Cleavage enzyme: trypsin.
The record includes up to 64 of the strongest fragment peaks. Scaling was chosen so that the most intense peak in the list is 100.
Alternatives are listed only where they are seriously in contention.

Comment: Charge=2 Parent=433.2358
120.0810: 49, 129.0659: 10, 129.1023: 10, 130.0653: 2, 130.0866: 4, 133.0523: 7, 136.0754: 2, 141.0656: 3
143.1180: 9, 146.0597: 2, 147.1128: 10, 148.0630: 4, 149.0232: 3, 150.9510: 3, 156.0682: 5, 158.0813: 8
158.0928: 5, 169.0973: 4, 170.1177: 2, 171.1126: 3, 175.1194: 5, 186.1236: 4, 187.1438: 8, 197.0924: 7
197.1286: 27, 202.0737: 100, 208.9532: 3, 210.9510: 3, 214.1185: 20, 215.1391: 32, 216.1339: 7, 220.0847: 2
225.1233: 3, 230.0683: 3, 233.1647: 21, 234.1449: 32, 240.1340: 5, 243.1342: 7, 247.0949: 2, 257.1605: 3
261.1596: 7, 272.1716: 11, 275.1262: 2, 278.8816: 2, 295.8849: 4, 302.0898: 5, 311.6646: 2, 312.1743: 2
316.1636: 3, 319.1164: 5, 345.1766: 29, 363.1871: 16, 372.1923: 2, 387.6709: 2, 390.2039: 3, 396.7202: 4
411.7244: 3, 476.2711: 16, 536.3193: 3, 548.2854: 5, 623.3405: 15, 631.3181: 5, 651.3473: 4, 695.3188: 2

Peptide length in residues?
Residues: 7.

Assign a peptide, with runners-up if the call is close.
EIFIESK
Match confidence: 0.99
Also possible: n/a

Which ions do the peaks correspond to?
147.11 → y1+
234.14 → y2+
363.19 → y3+
476.27 → y4+
623.34 → y5+
312.17 → y5++
243.13 → b2+
390.20 → b3+
129.10 → y1-H2O+
130.09 → y1-NH3+
216.13 → y2-H2O+
345.18 → y3-H2O+
225.12 → b2-H2O+
372.19 → b3-H2O+
215.14 → a2+
120.08 → Imm-F

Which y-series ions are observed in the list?
y1, y2, y3, y4 and y5.